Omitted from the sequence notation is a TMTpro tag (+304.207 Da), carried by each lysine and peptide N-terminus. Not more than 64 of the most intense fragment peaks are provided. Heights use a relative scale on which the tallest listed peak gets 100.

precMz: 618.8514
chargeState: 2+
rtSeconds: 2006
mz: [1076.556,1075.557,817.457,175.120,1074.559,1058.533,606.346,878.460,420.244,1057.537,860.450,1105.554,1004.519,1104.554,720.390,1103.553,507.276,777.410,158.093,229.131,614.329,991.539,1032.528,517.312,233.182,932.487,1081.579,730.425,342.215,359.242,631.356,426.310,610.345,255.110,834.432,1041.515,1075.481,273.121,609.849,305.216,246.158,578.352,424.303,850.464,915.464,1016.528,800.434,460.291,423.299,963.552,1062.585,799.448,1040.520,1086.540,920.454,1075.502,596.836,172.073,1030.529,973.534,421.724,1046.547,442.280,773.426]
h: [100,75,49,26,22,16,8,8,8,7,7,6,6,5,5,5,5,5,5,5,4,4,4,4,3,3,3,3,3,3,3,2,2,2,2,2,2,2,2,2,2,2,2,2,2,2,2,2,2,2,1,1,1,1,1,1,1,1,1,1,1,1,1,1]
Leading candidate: DSVNGTLAR (99%)
Chemical formula: C45[13C]7H90N14[15N]2O18
Theoretical neutral mass: 1235.6795 Da
Mass error: +7.1 ppm
Backbone bonds with an ion: 8 of 8
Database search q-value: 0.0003
Peak annotations:
175.120  y1
246.158  y2
359.242  y3
460.291  y4
517.312  y5
631.356  y6
730.425  y7
817.457  y8
420.244  b1
507.276  b2
606.346  b3
720.390  b4
777.410  b5
878.460  b6
991.539  b7
1062.585  b8
158.093  y1-NH3
229.131  y2-NH3
342.215  y3-NH3
442.280  y4-H2O
614.329  y6-NH3
799.448  y8-H2O
800.434  y8-NH3
860.450  b6-H2O
973.534  b7-H2O
578.352  a3
850.464  a6
963.552  a7
609.849  precursor-H2O++
255.110  int(NGT-H2O)
273.121  int(NGT)
305.216  intact tag
610.345  precursor-H2O++ iso1

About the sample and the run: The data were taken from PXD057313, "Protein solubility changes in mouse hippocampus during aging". Taxon: Mus musculus. Hippocampal tissue fractions run on short gels, in-gel trypsin digestion, TMT18-plex labelling, pooled, basic pH RP fractionation, nano C18 90 min gradient LC-MS/MS on Orbitrap Exploris 480, data-dependent HCD. The sample: run type: fraction series; material: hippocampus; fraction: 27. Proteolytic enzyme: trypsin. MS2 spectra: HCD, acquired on Orbitrap Exploris 480.